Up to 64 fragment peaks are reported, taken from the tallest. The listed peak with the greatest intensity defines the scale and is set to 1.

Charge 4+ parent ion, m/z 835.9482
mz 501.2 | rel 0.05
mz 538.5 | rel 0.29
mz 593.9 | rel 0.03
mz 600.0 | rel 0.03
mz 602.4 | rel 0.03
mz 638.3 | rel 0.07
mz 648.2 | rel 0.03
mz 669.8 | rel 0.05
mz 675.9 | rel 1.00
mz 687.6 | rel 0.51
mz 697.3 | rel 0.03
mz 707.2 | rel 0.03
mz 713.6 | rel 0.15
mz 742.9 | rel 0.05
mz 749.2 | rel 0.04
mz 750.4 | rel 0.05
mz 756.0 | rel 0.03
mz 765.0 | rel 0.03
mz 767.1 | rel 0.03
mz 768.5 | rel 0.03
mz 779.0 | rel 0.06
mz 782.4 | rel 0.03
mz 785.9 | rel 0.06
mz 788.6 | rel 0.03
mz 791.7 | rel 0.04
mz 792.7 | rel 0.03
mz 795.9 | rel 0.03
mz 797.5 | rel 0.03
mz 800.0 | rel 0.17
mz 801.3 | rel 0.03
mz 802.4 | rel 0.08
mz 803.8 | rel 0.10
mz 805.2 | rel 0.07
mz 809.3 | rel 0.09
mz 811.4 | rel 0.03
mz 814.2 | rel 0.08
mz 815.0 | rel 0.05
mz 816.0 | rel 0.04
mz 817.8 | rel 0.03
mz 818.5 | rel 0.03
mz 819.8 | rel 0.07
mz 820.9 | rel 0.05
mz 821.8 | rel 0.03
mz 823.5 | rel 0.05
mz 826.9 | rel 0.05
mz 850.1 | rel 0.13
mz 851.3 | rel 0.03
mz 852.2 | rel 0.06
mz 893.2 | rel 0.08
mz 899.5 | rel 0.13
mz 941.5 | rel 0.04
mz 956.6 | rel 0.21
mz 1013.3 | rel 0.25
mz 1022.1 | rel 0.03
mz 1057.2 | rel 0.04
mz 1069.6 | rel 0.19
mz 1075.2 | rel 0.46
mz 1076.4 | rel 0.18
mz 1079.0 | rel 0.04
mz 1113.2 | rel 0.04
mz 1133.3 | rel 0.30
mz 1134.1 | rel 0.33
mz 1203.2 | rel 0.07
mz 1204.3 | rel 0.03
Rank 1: [TMT6plex]-EIPQAM[Oxidation]TK[TMT6plex]PEVVNILQPQTTM[Oxidation]NPDR (0.99)
Mods: a TMT 6/10/11-plex tag on the N-terminus, oxidation on M6, a TMT 6/10/11-plex tag on K8 and oxidation on M21
Molecular formula: C138[13C]8H244N36[15N]2O46S2
Theoretical neutral mass: 3339.7572 Da
Precursor error: +1.9 ppm
Intensity explained: 48%
Cleavages seen: 11 of 24
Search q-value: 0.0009
Protein: RNA-binding protein Nova-2 (NOVA2, Q9UNW9)
Residues: 105-129
Protein's organism: Homo sapiens
Precursor neutral mass: 3339.764 Da
Order not fixed by the main ion series: E1-Q4, A5-M6, T7-K8, P9-E10, P17-Q18, T20-R25
Identified fragments:
- 538.5: y9²⁺
- 687.6: b8²⁺
- 697.3: b4
- 749.2: y6
- 800.0: b10²⁺
- 809.3: y19³⁺
- 850.1: y7
- 899.5: b12²⁺
- 956.6: b13²⁺
- 1013.3: b14²⁺
- 1069.6: b15²⁺
- 1075.2: y9
- 1076.4: y9 13C
- 1134.1: b16²⁺
- 1203.2: y10
- 1204.3: y10 13C

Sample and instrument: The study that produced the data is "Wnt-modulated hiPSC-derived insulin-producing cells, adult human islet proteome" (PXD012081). The sample was sourced from Homo sapiens. enzyme=trypsin. Acquired on Orbitrap Fusion with CID. MS2 resolution: low (0.5 m/z tolerance).